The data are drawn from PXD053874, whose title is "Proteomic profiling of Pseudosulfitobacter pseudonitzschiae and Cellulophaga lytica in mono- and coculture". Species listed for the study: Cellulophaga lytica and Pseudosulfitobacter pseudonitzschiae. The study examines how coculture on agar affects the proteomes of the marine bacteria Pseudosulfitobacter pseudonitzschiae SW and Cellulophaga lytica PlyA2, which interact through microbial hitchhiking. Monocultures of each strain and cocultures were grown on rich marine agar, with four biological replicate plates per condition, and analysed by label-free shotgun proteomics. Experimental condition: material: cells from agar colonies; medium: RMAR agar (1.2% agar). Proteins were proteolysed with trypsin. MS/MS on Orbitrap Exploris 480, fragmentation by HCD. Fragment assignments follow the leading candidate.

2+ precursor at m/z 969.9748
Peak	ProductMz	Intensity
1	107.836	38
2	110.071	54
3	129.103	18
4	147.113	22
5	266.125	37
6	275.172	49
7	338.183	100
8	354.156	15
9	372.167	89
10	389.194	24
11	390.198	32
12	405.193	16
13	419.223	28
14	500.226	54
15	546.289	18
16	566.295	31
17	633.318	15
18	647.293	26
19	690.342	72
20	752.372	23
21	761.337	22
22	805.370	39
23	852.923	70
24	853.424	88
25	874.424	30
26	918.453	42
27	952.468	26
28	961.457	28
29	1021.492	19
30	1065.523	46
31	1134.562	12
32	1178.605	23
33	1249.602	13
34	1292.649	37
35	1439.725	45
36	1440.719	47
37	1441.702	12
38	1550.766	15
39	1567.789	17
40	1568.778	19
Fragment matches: y1 +K (147.113), y3 +GA (275.172), y4 +D (390.198), y6 +GV (546.289), y7 +S (633.318), y8 +G (690.342), y9 +D (805.370), y10 +L (918.453), y11 +F (1065.523), y12 +L (1178.605), y13 +N (1292.649), y14 +F (1439.725), y15 +Q (1567.789), y16²⁺ +H (852.923), b3 +YAH (372.167), b4 +Q (500.226), b5 +F (647.293), b6 +N (761.337), b7 +L (874.424), b8 +F (1021.492), b10 +LD (1249.602), y1-H2O (129.103), b3-H2O (354.156), parent-NH3²⁺ (961.457), internal-HQ (266.125), imm. H (110.071), y16²⁺ iso1 (853.424), y14 iso1 (1440.719)
Peptide call: YAHQFNLFLDGSGVDGAK - 99%
Calculated monoisotopic mass: 1937.9272 Da; Precursor mass error: +4.1 ppm; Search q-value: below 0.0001; Protein match: TonB-dependent receptor plug (Celly_0703, F0RBS1); Location: 404-421; Organism: Cellulophaga lytica; Precursor neutral mass: 1937.935 Da